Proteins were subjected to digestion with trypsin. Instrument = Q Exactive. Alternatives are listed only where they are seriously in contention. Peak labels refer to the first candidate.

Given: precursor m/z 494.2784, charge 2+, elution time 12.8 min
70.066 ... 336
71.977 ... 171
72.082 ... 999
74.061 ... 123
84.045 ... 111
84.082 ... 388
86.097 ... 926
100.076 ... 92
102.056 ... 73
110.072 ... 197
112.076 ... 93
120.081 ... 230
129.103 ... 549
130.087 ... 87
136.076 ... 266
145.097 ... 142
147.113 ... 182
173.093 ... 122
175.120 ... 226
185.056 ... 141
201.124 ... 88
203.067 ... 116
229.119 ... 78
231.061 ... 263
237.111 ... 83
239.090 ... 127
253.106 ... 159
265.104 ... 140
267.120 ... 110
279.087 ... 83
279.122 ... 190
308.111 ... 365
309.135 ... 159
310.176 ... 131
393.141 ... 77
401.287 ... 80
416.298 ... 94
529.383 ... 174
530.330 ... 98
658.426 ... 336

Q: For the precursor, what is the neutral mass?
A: 986.542 Da, calculated as (m/z − 1.00728) × 2.

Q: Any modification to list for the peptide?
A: No.

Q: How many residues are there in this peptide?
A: 8 amino acid residues.

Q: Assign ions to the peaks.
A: 147.113 = y1 +K, 416.298 = y3 +LR, 529.383 = y4 +L, 658.426 = y5 +E, 231.061 = b2 +DD, 129.103 = y1-H2O, 130.087 = y1-NH3, 203.067 = a2, 72.082 = immonium V, 84.045 = immonium E-H2O, 84.082 = immonium K-NH3, 86.097 = immonium L/I, 102.056 = immonium E

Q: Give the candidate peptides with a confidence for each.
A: DDVELLRK
ID confidence: confident, 99%

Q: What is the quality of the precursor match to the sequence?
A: m/z calculated: 494.2771. Resulting error: +2.6 ppm.

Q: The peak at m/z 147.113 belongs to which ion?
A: Assignment for m/z 147.113: y1, i.e. the last residue (K), charge 1+.